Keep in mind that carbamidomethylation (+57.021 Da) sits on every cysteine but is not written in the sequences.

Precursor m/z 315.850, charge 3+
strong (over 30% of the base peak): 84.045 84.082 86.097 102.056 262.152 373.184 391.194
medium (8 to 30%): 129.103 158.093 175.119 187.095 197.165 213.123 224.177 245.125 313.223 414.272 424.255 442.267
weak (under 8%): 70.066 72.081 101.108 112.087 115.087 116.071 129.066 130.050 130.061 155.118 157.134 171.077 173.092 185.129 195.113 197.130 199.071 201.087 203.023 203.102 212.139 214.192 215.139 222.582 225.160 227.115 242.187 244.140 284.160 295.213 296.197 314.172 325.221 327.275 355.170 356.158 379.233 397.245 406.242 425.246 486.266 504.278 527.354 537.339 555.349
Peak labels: 175.119 y1 +R, 262.152 y2 +S, 391.194 y3 +E, 504.278 y4 +L, 242.187 b2 +KL, 313.223 b3 +A, 442.267 b4 +E, 555.349 b5 +L, 158.093 y1-NH3, 244.140 y2-H2O, 245.125 y2-NH3, 373.184 y3-H2O, 187.095 y3-H2O^2, 486.266 y4-H2O, 224.177 b2-H2O, 225.160 b2-NH3, 295.213 b3-H2O, 296.197 b3-NH3, 424.255 b4-H2O, 213.123 b4-NH3^2, 537.339 b5-H2O, 101.108 a1, 214.192 a2, 414.272 a4, 527.354 a5, 157.134 int(LA-CO), 173.092 int(AE-CO), 185.129 int(LA), 201.087 int(AE), 314.172 int(LAE), 84.045 imm(E-H2O), 84.082 imm(K-NH3), 86.097 imm(L/I), 102.056 imm(E), 112.087 imm(R-NH3)
Match: KLAELESR, probability 99%
PTMs: none | Molecular formula: C40H72N12O14 | Cleavages seen: 6 of 7 | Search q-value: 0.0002 | Protein's organism: Sordaria macrospora | Observed mass: 944.528 Da | Order not shown by the fragments: K1-L2

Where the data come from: Organism(s): Sordaria macrospora. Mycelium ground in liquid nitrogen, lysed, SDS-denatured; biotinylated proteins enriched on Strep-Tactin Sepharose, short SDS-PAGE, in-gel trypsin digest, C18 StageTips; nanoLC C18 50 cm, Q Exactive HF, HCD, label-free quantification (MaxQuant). Digestion enzyme: trypsin. Instrument | Q Exactive HF. Multiply charged fragments may be listed at their singly charged m/z, since the data were charge-deconvoluted.